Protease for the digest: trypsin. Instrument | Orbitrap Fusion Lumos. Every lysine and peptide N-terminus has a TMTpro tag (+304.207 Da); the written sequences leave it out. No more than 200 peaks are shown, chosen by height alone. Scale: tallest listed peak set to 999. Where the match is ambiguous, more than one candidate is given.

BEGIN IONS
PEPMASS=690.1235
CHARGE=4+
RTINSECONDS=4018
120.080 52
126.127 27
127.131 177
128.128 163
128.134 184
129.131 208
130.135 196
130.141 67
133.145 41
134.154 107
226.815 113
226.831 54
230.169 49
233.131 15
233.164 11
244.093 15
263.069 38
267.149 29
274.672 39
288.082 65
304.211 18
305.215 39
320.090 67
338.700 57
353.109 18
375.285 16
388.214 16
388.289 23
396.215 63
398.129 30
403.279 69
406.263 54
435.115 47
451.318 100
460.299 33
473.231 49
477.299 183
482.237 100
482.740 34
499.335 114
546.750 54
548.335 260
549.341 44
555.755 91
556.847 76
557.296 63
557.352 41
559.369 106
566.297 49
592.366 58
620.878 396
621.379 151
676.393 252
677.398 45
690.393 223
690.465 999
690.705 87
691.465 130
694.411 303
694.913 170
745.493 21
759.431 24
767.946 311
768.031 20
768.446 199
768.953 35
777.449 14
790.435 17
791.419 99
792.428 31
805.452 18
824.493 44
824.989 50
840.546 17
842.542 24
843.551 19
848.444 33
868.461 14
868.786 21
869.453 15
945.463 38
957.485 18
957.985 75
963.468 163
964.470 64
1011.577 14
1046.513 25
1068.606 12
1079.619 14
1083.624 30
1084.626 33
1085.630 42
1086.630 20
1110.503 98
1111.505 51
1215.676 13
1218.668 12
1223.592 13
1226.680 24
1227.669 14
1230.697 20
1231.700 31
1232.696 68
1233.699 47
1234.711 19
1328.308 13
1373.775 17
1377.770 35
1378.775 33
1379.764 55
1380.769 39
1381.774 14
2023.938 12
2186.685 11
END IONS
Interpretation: TAAQDGDM(ox)IFFGADNKK
Assignment confidence: confident
Alternatives: -
Molecular formula: C103[13C]21H196N24[15N]6O37S
Theoretical neutral mass: 2756.4625 Da
Mass error: +0.9 ppm
Intensity explained: 58%
Bond coverage: 15 of 16
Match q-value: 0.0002
Neutral mass: 2756.465 Da
Order not shown by the fragments: N15-K16
Marked peaks: F immonium (120.08), reporter (126.13), reporter (127.13), reporter (128.13), reporter (128.13), reporter (129.13), reporter (130.14), reporter (130.14), reporter (133.15), reporter (134.15), internal QD (244.09), internal DM(ox) (263.07), internal DGD (288.08), tag ion (305.22), internal GDM(ox) (320.09), b1 (406.26), internal DGDM(ox) (435.12), y1 (451.32), b2 (477.30), y3^2 (499.34), b3 (548.34), b3 13C (549.34), y4^2 (556.85), y4^2 13C (557.35), y5^2 (592.37), y6^2 (620.88), y6^2 13C (621.38), b4 (676.39), b4 13C (677.40), y7^2 (694.41), y7^2 13C (694.91), y8-NH3^2 (759.43), y8^2 (767.95), y8^2 13C (768.45), y8^2 13C2 (768.95), b5 (791.42), b5 13C (792.43), y9^2 (824.49), y9^2 13C (824.99), b6 (848.44), b7-H2O (945.46), b7 (963.47), b7 13C (964.47), b8 (1110.50), b8 13C (1111.51), b9 (1223.59)